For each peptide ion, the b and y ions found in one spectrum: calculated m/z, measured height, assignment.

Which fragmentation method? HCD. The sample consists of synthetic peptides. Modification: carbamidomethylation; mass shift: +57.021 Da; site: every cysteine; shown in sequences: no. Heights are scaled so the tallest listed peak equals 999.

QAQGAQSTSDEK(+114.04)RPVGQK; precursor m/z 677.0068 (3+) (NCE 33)
mass:147.113, rel:90, label:y1
mass:200.103, rel:220, label:b2
mass:328.162, rel:80, label:b3
mass:332.193, rel:190, label:y3
mass:463.780, rel:70, label:y7^2
mass:528.301, rel:220, label:y8^2
mass:585.815, rel:60, label:y9^2
mass:629.331, rel:160, label:y10^2
mass:679.855, rel:240, label:y11^2
mass:723.371, rel:629, label:y12^2
mass:787.400, rel:360, label:y13^2
mass:822.919, rel:260, label:y14^2
mass:851.429, rel:999, label:y15^2
mass:915.459, rel:280, label:y16^2
mass:950.977, rel:190, label:y17^2
mass:1170.623, rel:80, label:y9
mass:1257.655, rel:100, label:y10
mass:1445.734, rel:70, label:y12

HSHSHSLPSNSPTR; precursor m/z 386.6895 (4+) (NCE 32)
mass:175.119, rel:430, label:y1
mass:187.113, rel:220, label:y3^2
mass:225.098, rel:210, label:b2
mass:230.629, rel:40, label:y4^2
mass:276.167, rel:370, label:y2
mass:293.628, rel:140, label:b5^2
mass:324.155, rel:10, label:b9^3
mass:337.144, rel:539, label:b6^2
mass:373.219, rel:999, label:y3
mass:379.693, rel:210, label:y7^2
mass:393.686, rel:410, label:b7^2
mass:442.212, rel:20, label:b8^2
mass:449.189, rel:60, label:b4
mass:460.251, rel:250, label:y4
mass:485.728, rel:50, label:b9^2
mass:542.750, rel:20, label:b10^2
mass:574.294, rel:70, label:y5
mass:586.248, rel:50, label:b5
mass:661.326, rel:20, label:y6
mass:673.280, rel:70, label:b6
mass:758.379, rel:40, label:y7
mass:786.364, rel:110, label:b7

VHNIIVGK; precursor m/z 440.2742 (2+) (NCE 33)
mass:147.113, rel:310, label:y1
mass:204.134, rel:709, label:y2
mass:237.135, rel:799, label:b2
mass:303.203, rel:470, label:y3
mass:351.178, rel:380, label:b3
mass:390.740, rel:999, label:y7^2
mass:416.287, rel:200, label:y4
mass:464.262, rel:430, label:b4
mass:529.371, rel:110, label:y5
mass:577.346, rel:300, label:b5
mass:643.414, rel:460, label:y6
mass:676.414, rel:30, label:b6
mass:780.473, rel:60, label:y7

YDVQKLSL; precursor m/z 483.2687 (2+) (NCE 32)
mass:132.102, rel:310, label:y1
mass:219.134, rel:400, label:y2
mass:279.098, rel:999, label:b2
mass:294.689, rel:10, label:y5^2
mass:332.218, rel:20, label:y3
mass:344.224, rel:50, label:y6^2
mass:378.166, rel:100, label:b3
mass:417.721, rel:10, label:b7^2
mass:460.313, rel:589, label:y4
mass:506.225, rel:80, label:b4
mass:588.372, rel:330, label:y5
mass:634.320, rel:40, label:b5
mass:687.440, rel:360, label:y6
mass:747.404, rel:120, label:b6
mass:802.467, rel:300, label:y7
mass:834.436, rel:70, label:b7

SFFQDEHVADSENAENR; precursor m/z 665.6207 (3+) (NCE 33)
mass:175.119, rel:90, label:y1
mass:235.108, rel:440, label:b2
mass:289.162, rel:270, label:y2
mass:382.176, rel:20, label:b3
mass:418.204, rel:150, label:y3
mass:489.242, rel:170, label:y4
mass:603.284, rel:400, label:y5
mass:621.279, rel:220, label:y11^2
mass:685.800, rel:70, label:y12^2
mass:732.327, rel:100, label:y6
mass:743.314, rel:160, label:y13^2
mass:789.329, rel:40, label:b14^2
mass:807.343, rel:120, label:y14^2
mass:819.359, rel:450, label:y7
mass:880.877, rel:639, label:y15^2
mass:891.363, rel:60, label:b7
mass:934.386, rel:370, label:y8
mass:954.411, rel:40, label:y16^2
mass:990.432, rel:20, label:b8
mass:1005.423, rel:999, label:y9
mass:1104.492, rel:430, label:y10
mass:1241.551, rel:100, label:y11
mass:1370.593, rel:20, label:y12
mass:1485.620, rel:50, label:y13

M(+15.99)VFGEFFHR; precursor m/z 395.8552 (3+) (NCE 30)
mass:156.593, rel:150, label:y2^2
mass:175.119, rel:639, label:y1
mass:230.127, rel:180, label:y3^2
mass:247.111, rel:120, label:b2
mass:303.661, rel:290, label:y4^2
mass:312.178, rel:999, label:y2
mass:368.182, rel:80, label:y5^2
mass:394.180, rel:70, label:b3
mass:396.693, rel:450, label:y6^2
mass:459.246, rel:889, label:y3
mass:470.227, rel:200, label:y7^2
mass:606.315, rel:709, label:y4
mass:735.357, rel:190, label:y5
mass:792.379, rel:759, label:y6
mass:939.447, rel:40, label:y7

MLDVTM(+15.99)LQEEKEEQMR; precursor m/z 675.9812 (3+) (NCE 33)
mass:175.119, rel:424, label:y1
mass:245.132, rel:424, label:b2
mass:306.159, rel:40, label:y2
mass:360.159, rel:454, label:b3
mass:434.218, rel:151, label:y3
mass:563.261, rel:232, label:y4
mass:660.317, rel:353, label:y10^2
mass:692.303, rel:293, label:y5
mass:733.834, rel:192, label:y11^2
mass:784.358, rel:726, label:y12^2
mass:820.394, rel:293, label:b7
mass:833.892, rel:222, label:y13^2
mass:891.406, rel:999, label:y14^2
mass:947.948, rel:282, label:y15^2
mass:948.453, rel:303, label:b8
mass:949.441, rel:313, label:y7
mass:1078.483, rel:484, label:y8
mass:1206.538, rel:383, label:b10
mass:1319.626, rel:242, label:y10

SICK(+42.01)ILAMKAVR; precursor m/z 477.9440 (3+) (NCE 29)
mass:175.119, rel:70, label:y1
mass:201.123, rel:160, label:b2
mass:237.163, rel:10, label:y4^2
mass:302.684, rel:10, label:y5^2
mass:338.202, rel:40, label:y6^2
mass:345.224, rel:70, label:y3
mass:361.154, rel:10, label:b3
mass:394.744, rel:80, label:y7^2
mass:451.286, rel:100, label:y8^2
mass:473.319, rel:80, label:y4
mass:536.339, rel:170, label:y9^2
mass:604.360, rel:100, label:y5
mass:616.354, rel:999, label:y10^2
mass:675.397, rel:220, label:y6
mass:788.481, rel:270, label:y7
mass:901.565, rel:250, label:y8
mass:1071.671, rel:10, label:y9

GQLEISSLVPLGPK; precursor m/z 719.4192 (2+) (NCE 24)
mass:186.087, rel:589, label:b2
mass:244.166, rel:30, label:y2
mass:299.171, rel:360, label:b3
mass:301.187, rel:80, label:y3
mass:414.271, rel:10, label:y4
mass:428.214, rel:430, label:b4
mass:505.816, rel:30, label:y10^2
mass:511.324, rel:709, label:y5
mass:541.298, rel:270, label:b5
mass:610.392, rel:360, label:y6
mass:626.879, rel:90, label:y12^2
mass:628.330, rel:90, label:b6
mass:715.362, rel:40, label:b7
mass:723.476, rel:170, label:y7
mass:810.508, rel:320, label:y8
mass:828.446, rel:60, label:b8
mass:897.540, rel:999, label:y9
mass:927.515, rel:70, label:b9
mass:1010.624, rel:450, label:y10
mass:1139.667, rel:290, label:y11
mass:1252.751, rel:130, label:y12

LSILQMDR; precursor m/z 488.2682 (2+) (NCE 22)
mass:175.119, rel:50, label:y1
mass:201.123, rel:390, label:b2
mass:275.126, rel:20, label:y4^2
mass:290.146, rel:70, label:y2
mass:314.207, rel:250, label:b3
mass:331.668, rel:40, label:y5^2
mass:388.210, rel:410, label:y6^2
mass:421.186, rel:260, label:y3
mass:427.292, rel:140, label:b4
mass:431.726, rel:70, label:y7^2
mass:549.245, rel:799, label:y4
mass:555.350, rel:40, label:b5
mass:662.329, rel:999, label:y5
mass:686.391, rel:10, label:b6
mass:775.413, rel:619, label:y6
mass:801.417, rel:10, label:b7
mass:862.445, rel:430, label:y7

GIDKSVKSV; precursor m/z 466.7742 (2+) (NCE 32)
mass:118.086, rel:280, label:y1
mass:171.113, rel:509, label:b2
mass:205.118, rel:999, label:y2
mass:286.140, rel:150, label:b3
mass:324.208, rel:130, label:y6^2
mass:333.213, rel:569, label:y3
mass:364.719, rel:30, label:b7^2
mass:381.721, rel:450, label:y7^2
mass:408.235, rel:360, label:b8^2
mass:414.235, rel:150, label:b4
mass:432.282, rel:140, label:y4
mass:438.263, rel:90, label:y8^2
mass:501.267, rel:260, label:b5
mass:519.314, rel:480, label:y5
mass:600.335, rel:390, label:b6
mass:647.409, rel:310, label:y6
mass:728.430, rel:180, label:b7
mass:762.436, rel:829, label:y7
mass:815.462, rel:50, label:b8

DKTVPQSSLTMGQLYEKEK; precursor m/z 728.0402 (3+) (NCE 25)
mass:147.113, rel:40, label:y1
mass:244.129, rel:170, label:b2
mass:276.155, rel:20, label:y2
mass:345.177, rel:90, label:b3
mass:404.250, rel:30, label:y3
mass:444.245, rel:220, label:b4
mass:497.764, rel:30, label:y8^2
mass:529.280, rel:30, label:b10^2
mass:533.293, rel:20, label:y4
mass:563.284, rel:30, label:y9^2
mass:613.808, rel:40, label:y10^2
mass:669.357, rel:10, label:b6
mass:670.350, rel:20, label:y11^2
mass:687.340, rel:20, label:b13^2
mass:696.356, rel:70, label:y5
mass:756.389, rel:10, label:b7
mass:757.382, rel:30, label:y13^2
mass:809.440, rel:40, label:y6
mass:821.411, rel:10, label:y14^2
mass:825.414, rel:10, label:b15^2
mass:843.421, rel:20, label:b8
mass:869.938, rel:999, label:y15^2
mass:919.472, rel:180, label:y16^2
mass:937.499, rel:20, label:y7
mass:956.505, rel:20, label:b9
mass:969.996, rel:270, label:y17^2
mass:994.520, rel:80, label:y8
mass:1018.504, rel:20, label:b18^2
mass:1057.552, rel:30, label:b10
mass:1125.561, rel:30, label:y9
mass:1226.609, rel:30, label:y10

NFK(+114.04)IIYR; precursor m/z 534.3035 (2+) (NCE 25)
mass:175.119, rel:170, label:y1
mass:262.119, rel:240, label:b2
mass:338.182, rel:420, label:y2
mass:403.748, rel:200, label:y5^2
mass:451.266, rel:500, label:y3
mass:477.282, rel:929, label:y6^2
mass:504.257, rel:430, label:b3
mass:564.350, rel:999, label:y4
mass:617.341, rel:150, label:b4
mass:730.425, rel:130, label:b5
mass:806.488, rel:879, label:y5
mass:893.488, rel:60, label:b6
mass:953.557, rel:50, label:y6

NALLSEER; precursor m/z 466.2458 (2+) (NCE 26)
mass:175.119, rel:40, label:y1
mass:186.087, rel:310, label:b2
mass:299.171, rel:430, label:b3
mass:304.162, rel:100, label:y2
mass:317.164, rel:20, label:y5^2
mass:373.706, rel:20, label:y6^2
mass:412.255, rel:30, label:b4
mass:433.204, rel:60, label:y3
mass:520.236, rel:589, label:y4
mass:633.320, rel:999, label:y5
mass:746.404, rel:699, label:y6
mass:817.441, rel:50, label:y7